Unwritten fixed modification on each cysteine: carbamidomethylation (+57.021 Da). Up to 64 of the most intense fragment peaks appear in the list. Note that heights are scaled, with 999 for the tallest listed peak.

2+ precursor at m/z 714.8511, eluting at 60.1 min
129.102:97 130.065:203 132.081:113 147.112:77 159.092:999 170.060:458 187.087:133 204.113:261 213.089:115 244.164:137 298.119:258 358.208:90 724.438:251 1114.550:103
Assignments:
ion	m/z
y1-H2O	129.102
y1	147.112
imm(W)	159.092
y2	244.164
b2-NH3	298.119
y3	358.208
y7	724.438
y11	1114.550
Shortlist:
- WQSGDMPVGINPK, probability 0.90
Molecular formula: C63H97N17O19S; Calculated mass: 1427.6867 Da; Precursor error: +0.6 ppm; Matched intensity: 61%; Bonds covered: 5 of 12; Observed mass: 1427.688 Da; Stretches of unproven order: W1-Q2, S3-M6, P7-I10

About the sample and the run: Sample organism: Microbacterium sp. LEw-1055. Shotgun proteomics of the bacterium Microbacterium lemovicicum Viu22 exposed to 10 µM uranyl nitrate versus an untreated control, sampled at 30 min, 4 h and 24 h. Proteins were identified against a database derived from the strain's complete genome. Recorded for this sample: strain: Viu22. The digest was prepared with trypsin. For these measurements the instrument was Q Exactive HF.